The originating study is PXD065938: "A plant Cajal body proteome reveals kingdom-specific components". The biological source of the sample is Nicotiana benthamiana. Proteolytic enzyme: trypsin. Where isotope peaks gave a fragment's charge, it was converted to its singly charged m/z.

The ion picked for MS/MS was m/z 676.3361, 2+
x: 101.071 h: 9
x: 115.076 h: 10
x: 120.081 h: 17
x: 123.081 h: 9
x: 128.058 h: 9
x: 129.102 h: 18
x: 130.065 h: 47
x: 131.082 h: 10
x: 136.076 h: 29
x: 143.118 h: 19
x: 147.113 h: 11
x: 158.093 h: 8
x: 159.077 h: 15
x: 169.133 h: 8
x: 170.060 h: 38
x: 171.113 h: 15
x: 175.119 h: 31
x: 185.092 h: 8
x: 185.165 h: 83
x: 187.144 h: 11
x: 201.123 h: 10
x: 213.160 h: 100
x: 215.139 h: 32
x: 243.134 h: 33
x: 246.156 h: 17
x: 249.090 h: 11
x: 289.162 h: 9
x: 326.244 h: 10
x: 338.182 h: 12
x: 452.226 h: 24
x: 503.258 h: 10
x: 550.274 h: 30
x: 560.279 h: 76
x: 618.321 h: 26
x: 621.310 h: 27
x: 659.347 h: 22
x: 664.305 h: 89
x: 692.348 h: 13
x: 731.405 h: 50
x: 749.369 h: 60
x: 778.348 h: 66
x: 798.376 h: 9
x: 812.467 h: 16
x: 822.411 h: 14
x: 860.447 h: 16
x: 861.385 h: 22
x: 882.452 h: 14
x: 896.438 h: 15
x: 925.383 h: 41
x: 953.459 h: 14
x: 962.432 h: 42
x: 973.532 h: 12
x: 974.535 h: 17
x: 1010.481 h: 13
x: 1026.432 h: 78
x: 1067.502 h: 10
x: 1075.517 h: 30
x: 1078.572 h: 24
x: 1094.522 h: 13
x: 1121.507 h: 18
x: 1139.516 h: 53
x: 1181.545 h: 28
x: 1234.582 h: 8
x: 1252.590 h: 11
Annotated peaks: 175.12: y1 +R | 338.18: y2 +Y | 452.23: y3 +N | 664.31: y5 +PD | 778.35: y6 +N | 925.38: y7 +M(+15.99) | 1026.43: y8 +T | 1139.52: y9 +L | 1252.59: y10 +L | 213.16: b2 +VL | 326.24: b3 +L | 158.09: y1-NH3 | 861.39: y7-CH4SO | 962.43: y8-CH4SO | 1075.52: y9-CH4SO | 1121.51: y9-H2O | 1234.58: y10-H2O | 185.17: a2 | 187.14: internal LT-CO | 215.14: internal LT | 249.09: internal TM(+15.99) | 136.08: immonium Y
Candidate sequences:
  VLLTM(+15.99)NPDNYR (confidence 99%)
Formula: C58H94N16O19S | Theoretical neutral mass: 1350.6602 Da | Precursor error: -1.9 ppm | Explained intensity: 49% | Cleavages seen: 9 of 10 | Neutral mass: 1350.658 Da